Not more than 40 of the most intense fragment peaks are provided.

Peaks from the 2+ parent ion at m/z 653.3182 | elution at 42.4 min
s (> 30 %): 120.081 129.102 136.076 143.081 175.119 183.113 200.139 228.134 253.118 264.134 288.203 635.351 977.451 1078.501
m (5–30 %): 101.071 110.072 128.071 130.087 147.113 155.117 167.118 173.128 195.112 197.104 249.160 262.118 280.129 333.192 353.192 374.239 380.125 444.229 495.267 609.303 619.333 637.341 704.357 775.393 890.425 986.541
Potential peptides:
1. NLTSDATEADLR	99%
Chemical formula: C52H88N16O23
Intensity explained: 38%
Protein: DNA-binding protein modulo (mod, P13469)
Specificity: one end was not made by the enzyme
Residues whose order the peaks leave open: N1-L2, T7-D10
Labelled peaks: [(175.119, "y(1)"), (200.139, "a(2)"), (228.134, "b(2)"), (288.203, "y(2)"), (704.357, "y(6)"), (775.393, "y(7)"), (890.425, "y(8)"), (977.451, "y(9)"), (1078.501, "y(10)")]

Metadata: Sample source (organism): Drosophila melanogaster. The sample was digested using trypsin. For these measurements the instrument was Q Exactive and fragmentation was done by HCD.